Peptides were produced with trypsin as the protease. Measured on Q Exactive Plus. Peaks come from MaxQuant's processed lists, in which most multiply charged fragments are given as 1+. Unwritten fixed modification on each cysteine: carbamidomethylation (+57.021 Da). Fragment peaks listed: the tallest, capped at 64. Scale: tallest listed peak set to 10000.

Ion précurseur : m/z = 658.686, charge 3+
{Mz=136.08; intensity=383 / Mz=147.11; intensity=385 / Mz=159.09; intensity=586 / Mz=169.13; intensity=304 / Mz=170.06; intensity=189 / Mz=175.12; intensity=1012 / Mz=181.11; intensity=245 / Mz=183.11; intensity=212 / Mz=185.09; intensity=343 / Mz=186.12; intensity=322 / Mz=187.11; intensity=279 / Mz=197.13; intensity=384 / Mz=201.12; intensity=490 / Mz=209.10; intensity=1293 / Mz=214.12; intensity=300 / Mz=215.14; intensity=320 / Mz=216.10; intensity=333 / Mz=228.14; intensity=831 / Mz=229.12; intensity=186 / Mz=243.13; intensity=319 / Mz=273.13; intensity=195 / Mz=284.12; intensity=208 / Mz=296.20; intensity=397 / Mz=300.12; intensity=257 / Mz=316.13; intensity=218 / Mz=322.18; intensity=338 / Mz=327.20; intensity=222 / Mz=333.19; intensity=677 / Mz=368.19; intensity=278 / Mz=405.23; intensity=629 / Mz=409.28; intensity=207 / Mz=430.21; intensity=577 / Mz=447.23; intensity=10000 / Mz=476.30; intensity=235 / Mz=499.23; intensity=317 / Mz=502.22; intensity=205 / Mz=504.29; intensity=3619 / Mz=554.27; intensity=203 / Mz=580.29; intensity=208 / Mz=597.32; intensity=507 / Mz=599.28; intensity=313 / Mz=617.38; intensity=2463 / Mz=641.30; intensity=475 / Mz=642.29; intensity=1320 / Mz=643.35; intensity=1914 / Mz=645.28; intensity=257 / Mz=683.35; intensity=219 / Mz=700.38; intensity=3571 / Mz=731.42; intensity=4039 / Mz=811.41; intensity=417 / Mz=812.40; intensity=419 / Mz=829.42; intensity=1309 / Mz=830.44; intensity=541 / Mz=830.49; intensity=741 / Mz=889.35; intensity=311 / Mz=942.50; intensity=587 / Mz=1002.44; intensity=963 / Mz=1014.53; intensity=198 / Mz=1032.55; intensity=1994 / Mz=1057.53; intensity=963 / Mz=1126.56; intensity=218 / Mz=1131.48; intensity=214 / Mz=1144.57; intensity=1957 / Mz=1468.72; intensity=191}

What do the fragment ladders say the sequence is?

For the precursor at m/z 658.686 in charge state 3+, the neutral mass is 1973.036 Da.

Here is the y series, read from the C-terminus and starting from water plus a proton (19.018):
y1 147.11: +128.09 = K
y2 333.19: +186.08 = W
y3 447.23: +114.04 = N
y5 643.35: +196.12 = a gap that could be P + V
y6 700.38: +57.03 = G
y7 829.42: +129.04 = E
y8 942.50: +113.08 = L/I
y9 1057.53: +115.03 = D
y10 1144.57: +87.04 = S
End of the y ladder to MH+: 829.47 = a gap, left open

b ladder from the N-terminus, baseline proton = 1.007:
b2 209.10: +208.09 = a gap that could be A + H
b4 405.23: +196.13 = a gap that could be P + V
b5 504.29: +99.06 = V
b6 617.38: +113.09 = L/I
b7 731.42: +114.04 = N
b8 830.49: +99.07 = V
b10 1032.55: +202.06 = a gap that could be A + M, or D + S

From these steps alone: (208.09 Da)(196.13 Da)VLNVSDLEG(196.12 Da)NWK. L = Leu or Ile.

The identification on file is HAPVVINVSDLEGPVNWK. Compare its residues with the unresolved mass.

208.09 = HA (calculated 208.096)
196.13 = PV (calculated 196.121)
196.12 = PV (calculated 196.121)
Total: 1973.037 Da calculated, 1973.036 Da from the precursor.

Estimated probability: 99%
Annotation: 147.11 = y1 | 333.19 = y2 | 447.23 = y3 | 643.35 = y5 | 322.18 = y5++ | 700.38 = y6 | 829.42 = y7 | 942.50 = y8 | 1057.53 = y9 | 1144.57 = y10 | 209.10 = b2 | 405.23 = b4 | 504.29 = b5 | 617.38 = b6 | 731.42 = b7 | 830.49 = b8 | 1032.55 = b10 | 430.21 = y3-NH3 | 683.35 = y6-NH3 | 811.41 = y7-H2O | 812.40 = y7-NH3 | 1126.56 = y10-H2O | 1014.53 = b10-H2O | 181.11 = a2 | 476.30 = a5 | 169.13 = internal-PV-CO | 186.12 = internal-NV-CO | 187.11 = internal-VS | 197.13 = internal-PV | 201.12 = internal-DL-CO | 214.12 = internal-NV | 215.14 = internal-LE-CO | 228.14 = internal-IN | 229.12 = internal-DL | 243.13 = internal-LE | 284.12 = internal-EGP | 296.20 = internal-PVV | 327.20 = internal-VIN | 368.19 = internal-GPVN | 409.28 = internal-PVVI | 159.09 = imm W